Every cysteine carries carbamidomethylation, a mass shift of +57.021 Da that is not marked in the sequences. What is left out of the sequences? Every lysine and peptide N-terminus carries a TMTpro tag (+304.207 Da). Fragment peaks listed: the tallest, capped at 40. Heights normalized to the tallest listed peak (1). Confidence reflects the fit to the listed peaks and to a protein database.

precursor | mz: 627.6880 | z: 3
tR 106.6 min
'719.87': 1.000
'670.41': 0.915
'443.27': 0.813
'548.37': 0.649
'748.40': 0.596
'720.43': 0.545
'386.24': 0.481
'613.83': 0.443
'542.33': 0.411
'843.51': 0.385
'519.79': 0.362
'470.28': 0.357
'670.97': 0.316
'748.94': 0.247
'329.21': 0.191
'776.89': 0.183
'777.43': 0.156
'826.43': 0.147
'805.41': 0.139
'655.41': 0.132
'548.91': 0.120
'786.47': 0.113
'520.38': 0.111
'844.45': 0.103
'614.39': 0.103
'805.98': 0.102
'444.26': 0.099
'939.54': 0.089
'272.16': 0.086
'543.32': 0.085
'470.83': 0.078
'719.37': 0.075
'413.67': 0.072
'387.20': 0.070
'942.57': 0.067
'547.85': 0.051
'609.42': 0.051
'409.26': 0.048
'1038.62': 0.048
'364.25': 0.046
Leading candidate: VYGAMLVGMLVGGGPR
Confidence in the match: almost certain
Modifications: only the fixed ones
Precursor error: +4.5 ppm
Backbone bonds with an ion: 10 of 15
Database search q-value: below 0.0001
Protein match: Streptogrisin-C (Serine protease C) (SGPC) (KY5_0717, A0A291Q2M1)
Measured neutral mass: 1880.042 Da
Residues the ladder does not order: V1-M5, P15-R16
Fragment matches:
'719.87': 1.000 (b_11++)
'670.41': 0.915 (b_10++)
'443.27': 0.813 (y_5)
'548.37': 0.649 (b_8++)
'748.40': 0.596 (b_12++)
'720.43': 0.545 (none)
'386.24': 0.481 (y_4)
'613.83': 0.443 (b_9++)
'542.33': 0.411 (y_6)
'843.51': 0.385 (y_9)
'519.79': 0.362 (none)
'470.28': 0.357 (none)
'670.97': 0.316 (none)
'748.94': 0.247 (none)
'329.21': 0.191 (y_3)
'776.89': 0.183 (b_13++)
'777.43': 0.156 (none)
'826.43': 0.147 (b_5)
'805.41': 0.139 (b_14++)
'655.41': 0.132 (y_7)
'548.91': 0.120 (none)
'786.47': 0.113 (y_8)
'520.38': 0.111 (none)
'844.45': 0.103 (y_9 M+1)
'614.39': 0.103 (none)
'805.98': 0.102 (none)
'444.26': 0.099 (y_5 M+1)
'939.54': 0.089 (b_6)
'272.16': 0.086 (y_2)
'543.32': 0.085 (y_6 M+1)
'470.83': 0.078 (none)
'719.37': 0.075 (none)
'413.67': 0.072 (none)
'387.20': 0.070 (y_4 M+1)
'942.57': 0.067 (y_10)
'547.85': 0.051 (none)
'609.42': 0.051 (none)
'409.26': 0.048 (none)
'1038.62': 0.048 (b_7)
'364.25': 0.046 (none)

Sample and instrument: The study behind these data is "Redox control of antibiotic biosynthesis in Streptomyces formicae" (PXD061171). The origin of the sample is Streptomyces formicae. Sample details: material: whole-cell biomass; medium: SFM agar; time: 5 days growth. Digested with trypsin. Instrument: Orbitrap Eclipse (fragmentation by CID). Expect fragment mass errors of up to 0.5 m/z.